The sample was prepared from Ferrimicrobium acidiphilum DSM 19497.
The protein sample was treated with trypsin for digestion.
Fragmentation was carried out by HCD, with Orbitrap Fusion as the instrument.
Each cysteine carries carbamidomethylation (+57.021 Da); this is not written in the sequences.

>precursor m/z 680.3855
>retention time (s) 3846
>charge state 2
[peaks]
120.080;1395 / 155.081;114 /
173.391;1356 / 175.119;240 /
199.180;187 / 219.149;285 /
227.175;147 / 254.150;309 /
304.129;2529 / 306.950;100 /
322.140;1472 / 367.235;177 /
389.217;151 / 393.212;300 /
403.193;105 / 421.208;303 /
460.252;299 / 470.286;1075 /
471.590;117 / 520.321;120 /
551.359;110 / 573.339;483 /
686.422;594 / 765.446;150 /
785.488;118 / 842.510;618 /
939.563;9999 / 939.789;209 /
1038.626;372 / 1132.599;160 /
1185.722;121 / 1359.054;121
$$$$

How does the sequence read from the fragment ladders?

The precursor, m/z 680.3855 with charge state 2+, has neutral mass 1358.756 Da.

For the y series, read from the C-terminus and start from water plus a proton (19.018):
y1 175.119: +156.101 = R
y3 389.217: +214.098 = possibly D + V
y4 460.252: +71.035 = A
y5 573.339: +113.087 = L/I
y6 686.422: +113.083 = L/I
y7 785.488: +99.066 = V
y8 842.510: +57.022 = G
y9 939.563: +97.053 = P
y10 1038.626: +99.063 = V
Step from the last y ion to MH+: 321.14 = residues left unassigned

The b series goes from the N-terminus, and its starting value is a proton (1.007):
b(n) 322.140: +321.133 = residues left unassigned
b(n) 421.208: +99.068 = V

Result: <321.133>VPGVLLA<214.098>R, incomplete where a mass is shown. Mass does not tell L from I, so L stands for either.

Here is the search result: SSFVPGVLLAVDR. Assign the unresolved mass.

The gap of 321.133 is SSF, calculated 321.132.
The gap of 214.098 is VD, calculated 214.095.
The peptide's calculated mass is 1358.756 Da.

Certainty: very high
Annotated peaks: 175.12 y1, 389.22 y3, 460.25 y4, 573.34 y5, 686.42 y6, 785.49 y7, 842.51 y8, 939.56 y9, 470.29 y9++, 1038.63 y10, 322.14 b3, 421.21 b4, 304.13 b3-H2O, 403.19 b4-H2O, 393.21 a4, 155.08 int. PG, 199.18 int. LL-CO, 227.18 int. LL, 254.15 int. VPG, 367.24 int. PGVL, 551.36 int. PGVLLA, 120.08 imm F